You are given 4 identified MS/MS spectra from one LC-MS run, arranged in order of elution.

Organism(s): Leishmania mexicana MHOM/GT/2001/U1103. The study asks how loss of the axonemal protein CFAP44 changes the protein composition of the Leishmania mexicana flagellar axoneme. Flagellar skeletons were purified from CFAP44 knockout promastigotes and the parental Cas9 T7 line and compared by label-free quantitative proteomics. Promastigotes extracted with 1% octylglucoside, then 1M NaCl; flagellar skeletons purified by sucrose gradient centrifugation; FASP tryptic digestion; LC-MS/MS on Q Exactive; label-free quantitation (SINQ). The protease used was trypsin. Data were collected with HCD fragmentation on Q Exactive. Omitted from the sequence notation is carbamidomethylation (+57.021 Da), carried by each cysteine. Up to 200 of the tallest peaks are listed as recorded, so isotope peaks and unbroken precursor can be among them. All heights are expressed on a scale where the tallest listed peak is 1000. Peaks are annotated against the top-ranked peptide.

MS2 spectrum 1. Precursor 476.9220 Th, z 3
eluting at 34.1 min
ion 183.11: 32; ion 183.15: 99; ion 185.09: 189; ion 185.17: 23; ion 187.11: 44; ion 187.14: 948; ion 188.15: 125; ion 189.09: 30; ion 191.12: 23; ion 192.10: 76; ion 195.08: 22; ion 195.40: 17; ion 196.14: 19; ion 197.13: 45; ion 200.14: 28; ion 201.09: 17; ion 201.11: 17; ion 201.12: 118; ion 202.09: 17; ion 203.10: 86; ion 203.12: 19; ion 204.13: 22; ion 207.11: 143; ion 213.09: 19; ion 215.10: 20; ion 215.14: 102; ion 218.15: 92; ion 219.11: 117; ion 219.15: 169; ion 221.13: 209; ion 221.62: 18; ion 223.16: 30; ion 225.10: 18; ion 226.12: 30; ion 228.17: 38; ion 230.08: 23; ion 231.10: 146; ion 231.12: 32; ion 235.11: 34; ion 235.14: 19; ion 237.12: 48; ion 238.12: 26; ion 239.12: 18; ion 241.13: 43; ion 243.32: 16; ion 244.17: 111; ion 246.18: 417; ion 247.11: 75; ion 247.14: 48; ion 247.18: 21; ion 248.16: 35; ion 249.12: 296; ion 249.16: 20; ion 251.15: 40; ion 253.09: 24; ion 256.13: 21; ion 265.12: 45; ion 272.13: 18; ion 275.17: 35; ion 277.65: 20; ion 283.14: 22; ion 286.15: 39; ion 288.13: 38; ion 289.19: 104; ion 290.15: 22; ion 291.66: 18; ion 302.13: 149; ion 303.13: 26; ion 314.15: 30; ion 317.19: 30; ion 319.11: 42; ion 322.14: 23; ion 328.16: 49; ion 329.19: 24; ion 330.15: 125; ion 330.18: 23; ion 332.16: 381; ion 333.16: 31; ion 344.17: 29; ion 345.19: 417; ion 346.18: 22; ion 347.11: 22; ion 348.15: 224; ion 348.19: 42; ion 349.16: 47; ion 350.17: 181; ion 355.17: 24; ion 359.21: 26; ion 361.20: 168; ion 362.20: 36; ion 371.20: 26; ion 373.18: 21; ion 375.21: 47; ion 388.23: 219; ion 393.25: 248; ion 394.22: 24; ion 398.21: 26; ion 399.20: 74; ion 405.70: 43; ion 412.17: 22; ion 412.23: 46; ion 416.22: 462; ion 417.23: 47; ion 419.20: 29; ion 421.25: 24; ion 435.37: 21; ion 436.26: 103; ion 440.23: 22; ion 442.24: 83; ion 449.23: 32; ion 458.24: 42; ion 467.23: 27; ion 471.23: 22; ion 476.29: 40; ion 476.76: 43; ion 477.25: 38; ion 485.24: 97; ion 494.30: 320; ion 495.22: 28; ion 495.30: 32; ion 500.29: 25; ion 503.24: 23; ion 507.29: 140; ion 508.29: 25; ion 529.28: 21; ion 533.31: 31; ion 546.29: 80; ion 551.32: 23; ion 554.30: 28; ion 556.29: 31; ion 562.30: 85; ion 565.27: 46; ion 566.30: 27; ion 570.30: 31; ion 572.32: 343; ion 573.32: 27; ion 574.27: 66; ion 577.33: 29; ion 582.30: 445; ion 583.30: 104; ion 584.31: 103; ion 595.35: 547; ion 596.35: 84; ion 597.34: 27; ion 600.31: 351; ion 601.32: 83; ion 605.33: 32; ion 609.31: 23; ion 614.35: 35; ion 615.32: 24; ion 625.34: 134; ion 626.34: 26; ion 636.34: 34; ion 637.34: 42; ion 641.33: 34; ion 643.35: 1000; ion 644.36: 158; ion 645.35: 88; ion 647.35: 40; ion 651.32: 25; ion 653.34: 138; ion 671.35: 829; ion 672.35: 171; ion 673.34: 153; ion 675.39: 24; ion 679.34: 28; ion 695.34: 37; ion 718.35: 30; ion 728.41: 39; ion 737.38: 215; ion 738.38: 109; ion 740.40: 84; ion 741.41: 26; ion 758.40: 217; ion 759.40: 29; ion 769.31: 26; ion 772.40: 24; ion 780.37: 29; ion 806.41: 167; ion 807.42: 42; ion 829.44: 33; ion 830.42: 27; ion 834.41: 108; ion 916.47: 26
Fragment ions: 643.35 = a7+ | 671.35 = b7+ | 595.35 = y5+ | 416.22 = b4+ | 582.30 = b6-H2O+ | 345.19 = b3+ | 246.18 = y2+ | 332.16 = int TTF-H2O | 600.31 = b6+ | 572.32 = a6+ | 494.30 = y4+ | 393.25 = y3+ | 388.23 = a4+ | 758.40 = y6+ | 350.17 = int TTF | 672.35 = b7+ 13C | 806.41 = a8+ | 644.36 = a7+ 13C | 653.34 = b7-H2O+ | 834.41 = b8+ | 583.30 = b6-H2O+ 13C | 596.35 = y5+ 13C | 740.40 = y6-H2O+ | 601.32 = b6+ 13C | 399.20 = b4-NH3+ | 328.16 = b3-NH3+ | 417.23 = b4+ 13C | 412.23 = int RAPS | 197.13 = y3++ | 807.42 = a8+ 13C | 348.19 = int TFV | 476.29 = y4-H2O+ | 228.17 = y2-H2O+ | 829.44 = y7+ | 495.30 = y4+ 13C | 333.16 = int TTF-H2O 13C | 317.19 = a3+ | 189.09 = b2+ | 577.33 = y5-H2O+ | 759.40 = y6+ 13C | 573.32 = a6+ 13C | 741.41 = y6-H2O+ 13C | 398.21 = b4-H2O+ | 916.47 = y8+ | 329.19 = int TRA | 330.18 = int TFV-H2O | 322.14 = int SAY | 256.13 = int APS | 247.18 = y2+ 13C | 291.66 = b6-H2O++
First choice: STRAPSAYTTFVK (0.99)
Theoretical neutral mass: 1427.7409 Da
Explained intensity: 51%
Measured neutral mass: 1427.744 Da
Another precursor seems to contribute: TITEAFAAK, charge 2, m/z 476.26; its peaks: 215.14 = b2+ | 218.15 = y2+ | 289.19 = y3+ | 436.26 = y4+ | 507.29 = y5+ | 636.34 = y6+ | 737.38 = y7+

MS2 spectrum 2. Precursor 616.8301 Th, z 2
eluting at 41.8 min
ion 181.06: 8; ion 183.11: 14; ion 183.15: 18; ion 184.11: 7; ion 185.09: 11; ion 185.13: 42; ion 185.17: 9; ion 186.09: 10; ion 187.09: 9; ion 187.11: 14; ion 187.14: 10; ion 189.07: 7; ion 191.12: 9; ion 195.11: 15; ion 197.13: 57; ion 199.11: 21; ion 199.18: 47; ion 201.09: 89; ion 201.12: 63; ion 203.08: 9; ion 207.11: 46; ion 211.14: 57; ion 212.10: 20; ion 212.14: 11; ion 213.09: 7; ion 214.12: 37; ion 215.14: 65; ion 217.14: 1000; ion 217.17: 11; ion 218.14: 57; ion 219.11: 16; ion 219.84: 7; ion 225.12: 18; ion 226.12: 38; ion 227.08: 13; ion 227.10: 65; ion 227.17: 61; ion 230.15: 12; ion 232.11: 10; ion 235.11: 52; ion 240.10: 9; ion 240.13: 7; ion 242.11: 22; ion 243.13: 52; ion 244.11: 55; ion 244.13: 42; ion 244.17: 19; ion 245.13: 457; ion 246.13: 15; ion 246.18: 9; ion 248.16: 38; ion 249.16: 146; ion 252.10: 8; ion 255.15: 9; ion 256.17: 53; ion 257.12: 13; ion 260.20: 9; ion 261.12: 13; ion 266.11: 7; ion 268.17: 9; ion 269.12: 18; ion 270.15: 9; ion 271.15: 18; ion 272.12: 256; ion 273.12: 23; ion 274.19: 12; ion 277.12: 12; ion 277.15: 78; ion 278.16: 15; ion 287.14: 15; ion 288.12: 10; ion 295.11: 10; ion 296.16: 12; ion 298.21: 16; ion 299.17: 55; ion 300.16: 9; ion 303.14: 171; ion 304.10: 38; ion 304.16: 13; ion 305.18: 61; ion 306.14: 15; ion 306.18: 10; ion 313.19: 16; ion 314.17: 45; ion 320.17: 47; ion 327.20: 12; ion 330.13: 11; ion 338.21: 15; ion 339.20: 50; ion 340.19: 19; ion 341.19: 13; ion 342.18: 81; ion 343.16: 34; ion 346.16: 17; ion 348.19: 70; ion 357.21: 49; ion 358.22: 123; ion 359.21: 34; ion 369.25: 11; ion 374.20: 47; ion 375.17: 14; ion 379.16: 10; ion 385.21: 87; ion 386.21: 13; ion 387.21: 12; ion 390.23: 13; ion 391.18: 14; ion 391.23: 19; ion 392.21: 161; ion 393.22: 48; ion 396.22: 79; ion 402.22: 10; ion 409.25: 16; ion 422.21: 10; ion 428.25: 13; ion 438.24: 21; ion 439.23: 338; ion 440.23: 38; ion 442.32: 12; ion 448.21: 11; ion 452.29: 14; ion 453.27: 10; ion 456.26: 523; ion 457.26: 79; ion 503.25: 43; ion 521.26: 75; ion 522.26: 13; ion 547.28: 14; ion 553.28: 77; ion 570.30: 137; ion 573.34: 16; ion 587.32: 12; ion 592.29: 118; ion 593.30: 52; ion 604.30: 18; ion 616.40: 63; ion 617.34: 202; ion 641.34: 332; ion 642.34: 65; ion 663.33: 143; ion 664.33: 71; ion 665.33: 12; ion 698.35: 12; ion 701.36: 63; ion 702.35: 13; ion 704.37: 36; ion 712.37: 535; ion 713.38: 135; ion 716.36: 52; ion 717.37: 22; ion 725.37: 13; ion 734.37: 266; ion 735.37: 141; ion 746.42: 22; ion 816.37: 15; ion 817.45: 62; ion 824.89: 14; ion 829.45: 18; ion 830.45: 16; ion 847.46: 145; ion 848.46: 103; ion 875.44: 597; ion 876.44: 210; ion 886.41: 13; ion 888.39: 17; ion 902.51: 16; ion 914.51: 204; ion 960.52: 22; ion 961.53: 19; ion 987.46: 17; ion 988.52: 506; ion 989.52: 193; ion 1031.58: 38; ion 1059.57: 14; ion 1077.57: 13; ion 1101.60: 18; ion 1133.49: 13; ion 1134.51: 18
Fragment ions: 217.14 = a2+ | 875.44 = y8+ | 712.37 = y7+ | 456.26 = y4+ | 988.52 = y9+ | 245.13 = b2+ | 439.23 = y4-NH3+ | 641.34 = y6+ | 876.44 = y8+ 13C | 989.52 = y9+ 13C | 249.16 = int LY-CO | 570.30 = y5+ | 713.38 = y7+ 13C | 358.22 = b3+ | 342.18 = y3-NH3+ | 457.26 = y4+ 13C | 277.15 = int LY | 553.28 = y5-NH3+ | 348.19 = int LYA | 642.34 = y6+ 13C | 227.17 = int IL | 218.14 = a2+ 13C | 235.11 = int YA | 199.18 = int IL-CO | 207.11 = int YA-CO | 440.23 = y4-NH3+ 13C | 359.21 = y3+ | 438.24 = y4-H2O+ | 212.10 = int NP | 1101.60 = y10+ | 246.13 = b2+ 13C | 306.14 = int YAA | 278.16 = int LY 13C | 195.11 = int PP | 257.12 = int AAN | 185.09 = int PS | 186.09 = int AN | 184.11 = int NP-CO
First choice: MILYAANPPSR (0.99)
Theoretical neutral mass: 1231.6383 Da
Explained intensity: 55%
Measured neutral mass: 1231.646 Da

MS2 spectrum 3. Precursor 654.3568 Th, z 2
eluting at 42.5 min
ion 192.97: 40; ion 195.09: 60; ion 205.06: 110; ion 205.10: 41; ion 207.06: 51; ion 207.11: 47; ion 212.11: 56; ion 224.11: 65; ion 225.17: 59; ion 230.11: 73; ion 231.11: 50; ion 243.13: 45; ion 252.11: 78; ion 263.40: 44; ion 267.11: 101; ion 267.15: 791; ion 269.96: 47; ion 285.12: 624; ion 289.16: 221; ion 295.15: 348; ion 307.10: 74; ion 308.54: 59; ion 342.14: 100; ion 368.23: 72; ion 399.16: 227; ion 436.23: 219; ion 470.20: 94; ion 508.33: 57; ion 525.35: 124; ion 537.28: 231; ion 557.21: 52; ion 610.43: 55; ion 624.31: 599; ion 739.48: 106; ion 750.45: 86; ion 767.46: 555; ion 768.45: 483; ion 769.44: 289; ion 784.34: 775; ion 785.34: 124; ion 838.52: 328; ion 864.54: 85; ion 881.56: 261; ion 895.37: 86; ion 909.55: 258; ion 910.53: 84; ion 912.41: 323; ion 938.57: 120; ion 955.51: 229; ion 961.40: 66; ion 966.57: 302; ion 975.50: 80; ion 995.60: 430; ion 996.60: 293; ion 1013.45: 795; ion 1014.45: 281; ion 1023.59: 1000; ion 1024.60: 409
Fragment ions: 1023.59 = b11+ | 285.12 = y2+ | 995.60 = a11+ | 1024.60 = b11+ 13C | 838.52 = b8+ | 966.57 = b10+ | 996.60 = a11+ 13C | 881.56 = a9+ | 909.55 = b9+ | 399.16 = y4+ | 525.35 = b5+ | 938.57 = a10+ | 267.11 = y2-H2O+ | 342.14 = y3+ | 470.20 = y5+ | 750.45 = b7-NH3+ | 252.11 = int GGH
First choice: RIAALLEAAGGHE (0.90)
Theoretical neutral mass: 1306.6993 Da
Explained intensity: 38%
Measured neutral mass: 1306.699 Da
Another precursor seems to contribute: FFTQCSTFGGR, charge 2, m/z 654.30; its peaks: 289.16 = y3+ | 295.15 = b2+ | 436.23 = y4+ | 537.28 = y5+ | 624.31 = y6+ | 784.34 = y7+ | 1013.45 = y9+

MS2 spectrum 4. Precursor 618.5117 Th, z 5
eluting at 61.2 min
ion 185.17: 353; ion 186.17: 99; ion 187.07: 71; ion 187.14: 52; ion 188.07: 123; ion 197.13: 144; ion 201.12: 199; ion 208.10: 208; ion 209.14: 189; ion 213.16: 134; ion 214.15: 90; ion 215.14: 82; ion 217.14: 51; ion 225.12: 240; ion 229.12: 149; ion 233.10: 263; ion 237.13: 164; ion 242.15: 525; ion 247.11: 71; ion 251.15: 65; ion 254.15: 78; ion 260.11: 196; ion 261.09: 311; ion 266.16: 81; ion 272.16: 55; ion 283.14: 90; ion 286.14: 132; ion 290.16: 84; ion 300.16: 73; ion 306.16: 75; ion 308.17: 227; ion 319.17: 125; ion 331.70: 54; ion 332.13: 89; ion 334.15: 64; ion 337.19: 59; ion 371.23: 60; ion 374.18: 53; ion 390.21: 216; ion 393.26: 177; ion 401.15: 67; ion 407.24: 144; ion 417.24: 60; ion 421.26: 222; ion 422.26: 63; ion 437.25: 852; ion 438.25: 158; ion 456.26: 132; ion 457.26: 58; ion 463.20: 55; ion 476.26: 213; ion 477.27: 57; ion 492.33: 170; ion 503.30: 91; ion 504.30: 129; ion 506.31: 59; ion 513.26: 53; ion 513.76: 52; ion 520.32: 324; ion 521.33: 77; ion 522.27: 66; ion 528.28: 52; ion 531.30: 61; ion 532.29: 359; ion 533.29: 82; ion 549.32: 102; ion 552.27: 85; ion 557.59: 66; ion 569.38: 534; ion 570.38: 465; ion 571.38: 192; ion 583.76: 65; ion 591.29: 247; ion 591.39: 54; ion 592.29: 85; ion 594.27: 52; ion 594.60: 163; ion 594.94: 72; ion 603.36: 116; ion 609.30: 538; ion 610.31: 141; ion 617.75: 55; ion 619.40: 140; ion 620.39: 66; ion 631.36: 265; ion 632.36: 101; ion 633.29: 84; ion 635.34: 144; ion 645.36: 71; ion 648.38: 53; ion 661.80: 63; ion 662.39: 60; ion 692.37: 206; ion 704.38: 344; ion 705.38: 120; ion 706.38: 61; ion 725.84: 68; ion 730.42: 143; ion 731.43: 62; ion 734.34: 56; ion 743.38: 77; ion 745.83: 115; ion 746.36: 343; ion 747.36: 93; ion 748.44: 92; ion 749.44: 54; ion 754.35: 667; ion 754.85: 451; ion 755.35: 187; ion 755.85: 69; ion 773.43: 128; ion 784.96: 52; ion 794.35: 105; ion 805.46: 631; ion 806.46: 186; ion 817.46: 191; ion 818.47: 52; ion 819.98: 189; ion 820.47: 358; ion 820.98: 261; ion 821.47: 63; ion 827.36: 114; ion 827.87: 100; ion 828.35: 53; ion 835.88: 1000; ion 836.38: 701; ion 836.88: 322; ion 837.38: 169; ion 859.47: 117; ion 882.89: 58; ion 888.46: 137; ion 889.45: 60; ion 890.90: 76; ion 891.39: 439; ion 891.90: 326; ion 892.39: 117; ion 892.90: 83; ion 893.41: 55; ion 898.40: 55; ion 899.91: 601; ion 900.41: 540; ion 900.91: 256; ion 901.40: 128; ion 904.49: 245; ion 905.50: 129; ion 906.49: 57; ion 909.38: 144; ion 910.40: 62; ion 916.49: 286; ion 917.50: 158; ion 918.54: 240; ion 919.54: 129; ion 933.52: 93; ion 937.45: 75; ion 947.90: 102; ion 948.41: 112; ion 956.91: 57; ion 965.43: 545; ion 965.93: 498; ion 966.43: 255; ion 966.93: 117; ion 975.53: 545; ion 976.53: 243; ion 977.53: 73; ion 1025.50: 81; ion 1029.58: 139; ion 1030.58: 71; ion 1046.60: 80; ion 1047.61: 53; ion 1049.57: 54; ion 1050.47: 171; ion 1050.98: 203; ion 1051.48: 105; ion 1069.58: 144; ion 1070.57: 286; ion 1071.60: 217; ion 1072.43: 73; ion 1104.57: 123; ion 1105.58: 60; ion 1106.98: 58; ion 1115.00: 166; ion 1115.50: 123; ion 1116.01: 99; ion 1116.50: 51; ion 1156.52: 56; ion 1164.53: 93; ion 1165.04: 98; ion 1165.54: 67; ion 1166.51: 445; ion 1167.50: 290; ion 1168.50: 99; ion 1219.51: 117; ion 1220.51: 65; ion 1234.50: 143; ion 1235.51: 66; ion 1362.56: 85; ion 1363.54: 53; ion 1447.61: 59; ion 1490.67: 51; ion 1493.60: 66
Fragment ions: 835.88 = y13++ | 437.25 = y3+ | 836.38 = y13++ 13C | 754.35 = y12++ | 899.91 = y14++ | 965.43 = y15++ | 900.41 = y14++ 13C | 609.30 = y5+ | 242.15 = b2+ | 965.93 = y15++ 13C | 754.85 = y12++ 13C | 1166.51 = y9+ | 746.36 = y6+ | 836.88 = y13++ 13C2 | 900.91 = y14++ 13C2 | 966.43 = y15++ 13C2 | 591.29 = y5-H2O+ | 225.12 = b2-NH3+ | 308.17 = int GLH | 421.26 = int LGLH | 1050.98 = y17++ 13C | 755.35 = y12++ 13C2 | 1050.47 = y17++ | 837.38 = y13++ 13C3 | 1115.00 = y18++ | 438.25 = y3+ 13C | 407.24 = int GLHV | 610.31 = y5+ 13C | 286.14 = int VEG | 901.40 = y14++ 13C3 | 1115.50 = y18++ 13C | 966.93 = y15++ 13C3 | 745.83 = y12-NH3++ | 827.36 = y13-NH3++ | 1051.48 = y17++ 13C2 | 1165.04 = y19++ 13C | 747.36 = y6+ 13C | 1164.53 = y19++ | 214.15 = a2+ | 552.27 = y4+ | 592.29 = y5-H2O+ 13C | 1046.60 = b10+ | 890.90 = y14-H2O++ | 300.16 = int EGI | 755.85 = y12++ 13C3 | 725.84 = y11++ | 1165.54 = y19++ 13C2 | 557.59 = y13+++ | 583.76 = y9++ | 422.26 = int LGLH 13C | 661.80 = y10++ | 662.39 = b6+ | 956.91 = y15-NH3++ | 331.70 = b6++ | 1490.67 = y12-NH3+
First choice: LQLGLHVVEGIMQYGQRPCYHGDYVR (0.99)
Theoretical neutral mass: 3087.5171 Da
Explained intensity: 40%
Measured neutral mass: 3087.522 Da